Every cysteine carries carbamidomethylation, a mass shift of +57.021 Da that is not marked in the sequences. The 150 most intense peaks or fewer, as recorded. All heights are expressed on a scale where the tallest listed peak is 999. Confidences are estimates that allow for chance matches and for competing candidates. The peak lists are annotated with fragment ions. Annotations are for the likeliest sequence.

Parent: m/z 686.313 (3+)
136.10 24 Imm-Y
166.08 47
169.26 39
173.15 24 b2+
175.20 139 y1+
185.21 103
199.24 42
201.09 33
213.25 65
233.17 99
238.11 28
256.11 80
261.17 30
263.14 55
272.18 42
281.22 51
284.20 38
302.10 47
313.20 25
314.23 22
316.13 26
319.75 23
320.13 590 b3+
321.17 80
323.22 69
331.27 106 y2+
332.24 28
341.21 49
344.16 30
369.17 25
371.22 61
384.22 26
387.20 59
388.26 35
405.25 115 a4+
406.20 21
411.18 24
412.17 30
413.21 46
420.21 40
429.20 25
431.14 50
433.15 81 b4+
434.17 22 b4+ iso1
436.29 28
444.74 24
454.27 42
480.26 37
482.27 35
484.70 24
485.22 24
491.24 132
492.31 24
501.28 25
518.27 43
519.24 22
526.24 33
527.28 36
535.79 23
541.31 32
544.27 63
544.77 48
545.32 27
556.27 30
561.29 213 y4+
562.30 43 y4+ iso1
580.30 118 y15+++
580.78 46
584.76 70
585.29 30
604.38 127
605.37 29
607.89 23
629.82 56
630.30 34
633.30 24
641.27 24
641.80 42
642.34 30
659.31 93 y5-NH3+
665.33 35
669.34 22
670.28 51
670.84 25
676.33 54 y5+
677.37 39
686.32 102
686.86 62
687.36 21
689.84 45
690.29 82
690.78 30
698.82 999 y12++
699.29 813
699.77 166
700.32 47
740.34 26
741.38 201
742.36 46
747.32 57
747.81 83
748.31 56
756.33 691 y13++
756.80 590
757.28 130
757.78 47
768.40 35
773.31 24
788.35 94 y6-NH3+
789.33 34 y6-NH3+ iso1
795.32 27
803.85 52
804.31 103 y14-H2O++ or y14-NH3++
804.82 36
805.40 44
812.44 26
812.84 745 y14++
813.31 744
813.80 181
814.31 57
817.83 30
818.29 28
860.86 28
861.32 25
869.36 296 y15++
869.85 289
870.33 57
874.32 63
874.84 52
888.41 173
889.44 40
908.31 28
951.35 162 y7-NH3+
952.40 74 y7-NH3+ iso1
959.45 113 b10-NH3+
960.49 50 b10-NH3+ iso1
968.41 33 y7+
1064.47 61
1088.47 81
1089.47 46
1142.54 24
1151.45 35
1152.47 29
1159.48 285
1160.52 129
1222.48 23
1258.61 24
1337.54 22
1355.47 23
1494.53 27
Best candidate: GDM(ox)IIDGGNSLYEDTERR
P(correct): 99%
Other contenders: none
PTMs: oxidation on M3 | Monoisotopic mass: 2055.9167 Da | Share of listed intensity explained: 37% | Cleavages seen: 10 of 17 | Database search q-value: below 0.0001 | Protein: 6-phosphogluconate dehydrogenase, decarboxylating (Tery_1834, Q114I4) | Location: 95-112 | Precursor neutral mass: 2055.917 Da | Residues the ladder does not order: G1-D2, G7-L11, Y12-E13, T15-E16

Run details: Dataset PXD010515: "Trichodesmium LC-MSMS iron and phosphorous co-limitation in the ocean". This sample is of Trichodesmium erythraeum IMS101 origin. Proteins were digested with trypsin. The instrument in this experiment was Orbitrap Fusion. Fragment m/z values are accurate only to about 0.5.